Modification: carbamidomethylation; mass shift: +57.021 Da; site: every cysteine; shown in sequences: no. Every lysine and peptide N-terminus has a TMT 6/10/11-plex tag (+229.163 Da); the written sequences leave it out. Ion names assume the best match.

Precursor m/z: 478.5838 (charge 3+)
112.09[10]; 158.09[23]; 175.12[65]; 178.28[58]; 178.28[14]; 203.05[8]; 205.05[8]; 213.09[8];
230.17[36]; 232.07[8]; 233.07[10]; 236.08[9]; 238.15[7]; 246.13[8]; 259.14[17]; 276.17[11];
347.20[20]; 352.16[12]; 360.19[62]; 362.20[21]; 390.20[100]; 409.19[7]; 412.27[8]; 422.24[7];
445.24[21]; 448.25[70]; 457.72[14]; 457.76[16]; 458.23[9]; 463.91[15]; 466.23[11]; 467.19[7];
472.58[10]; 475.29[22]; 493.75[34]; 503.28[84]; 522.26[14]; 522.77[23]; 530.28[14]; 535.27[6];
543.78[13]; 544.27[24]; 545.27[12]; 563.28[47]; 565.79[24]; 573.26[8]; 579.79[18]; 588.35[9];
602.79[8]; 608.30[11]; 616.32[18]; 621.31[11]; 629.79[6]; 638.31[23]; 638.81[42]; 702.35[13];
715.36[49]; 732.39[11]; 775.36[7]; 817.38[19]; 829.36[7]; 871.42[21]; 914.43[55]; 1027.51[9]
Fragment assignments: 390.20 (b1), 503.28 (b2), 448.25 (y4), 175.12 (y1), 360.19 (y6++), 914.43 (y8-NH3), 715.36 (b4), 563.28 (y5), 230.17 (intact tag), 493.75 (b6++), 544.27 (b7++), 158.09 (y1-NH3), 522.77 (y9++), 475.29 (a2), 362.20 (a1), 347.20 (y3), 817.38 (y7-NH3), 579.79 (b8++), 259.14 (y2-NH3), 457.72 (y8-NH3++), 702.35 (y6-NH3), 545.27 (y5-H2O), 466.23 (y8++), 621.31 (b9-H2O++), 276.17 (y2), 472.58 (parent-H2O+++), 112.09 (imm(R-NH3)), 1027.51 (y9-NH3), 213.09 (internal-PD), 409.19 (y7-NH3++), 535.27 (b7-H2O++)
Plausible peptides:
1. CLPDRDTATR | 0.99
Modified residues: only the fixed ones
Formula: C55[13C]4H101N18[15N]O20S
Calculated monoisotopic mass: 1432.7296 Da
Precursor error: +0.0 ppm
Bond coverage: 8 of 9
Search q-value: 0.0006
From protein: Prothrombin (F2, A0A8C0PX10)
Protein positions: 481-490
Observed mass: 1432.730 Da
Specificity: one end was not made by the enzyme
Order not shown by the fragments: P3-D4

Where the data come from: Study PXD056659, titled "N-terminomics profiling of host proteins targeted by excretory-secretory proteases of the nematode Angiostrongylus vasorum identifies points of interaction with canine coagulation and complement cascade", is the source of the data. The study's record names Canis lupus familiaris and Angiostrongylus vasorum. Recorded for this sample: material: serum; health: healthy; tmt channels: Angiostrongylus vasorum ESP-treated and PBS control, 5 dogs each; extract: post-polymer N-terminal peptides (TAILS). Digestion was done with trypsin. Acquisition: HCD on Orbitrap Fusion Lumos.